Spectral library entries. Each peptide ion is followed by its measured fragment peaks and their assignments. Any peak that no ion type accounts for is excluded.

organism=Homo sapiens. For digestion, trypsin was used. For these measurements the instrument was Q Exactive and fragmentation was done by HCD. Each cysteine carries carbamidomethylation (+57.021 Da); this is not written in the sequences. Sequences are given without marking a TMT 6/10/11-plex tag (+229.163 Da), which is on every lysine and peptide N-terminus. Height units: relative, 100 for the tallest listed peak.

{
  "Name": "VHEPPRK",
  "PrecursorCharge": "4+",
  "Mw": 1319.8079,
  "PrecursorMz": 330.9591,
  "peaks": {"195.113": [2, "int(PP)"], "230.170": [100, "tag ion"], "233.652": [8, "b2++"], "254.161": [2, "int(PR)"], "298.173": [2, "b3++"], "301.244": [27, "a1+"], "306.705": [2, "y3-NH3++"], "315.219": [11, "y3++"], "329.239": [50, "b1+"], "346.699": [2, "b4++"], "351.214": [4, "int(PPR)"], "355.230": [10, "y4-NH3++"], "363.744": [50, "y4++"], "376.275": [19, "y1+"], "419.261": [2, "y5-H2O++"], "428.265": [2, "y5++"], "438.303": [7, "a2+"], "466.298": [25, "b2+"], "515.349": [4, "y2-NH3+"], "612.405": [6, "y3-NH3+"]}
}
P(correct): 0.99

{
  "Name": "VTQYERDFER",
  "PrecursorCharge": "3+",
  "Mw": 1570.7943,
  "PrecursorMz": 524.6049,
  "peaks": {"120.081": [11, "immonium F"], "136.076": [37, "immonium Y"], "158.092": [13, "y1-NH3+"], "175.119": [62, "y1+"], "230.170": [100, "tag ion"], "301.244": [17, "a1+"], "329.239": [34, "b1+"], "361.683": [9, "y5++"], "430.286": [23, "b2+"], "451.230": [35, "y3+"], "558.345": [31, "b3+"], "561.293": [25, "b7++"], "566.256": [19, "y4+"], "622.288": [9, "y9++"], "699.343": [11, "b9++"], "705.334": [10, "y5-NH3+"], "721.408": [9, "b4+"], "834.373": [10, "y6-NH3+"], "997.439": [10, "y7-NH3+"], "1226.551": [9, "y9-NH3+"]}
}
P(correct): 0.99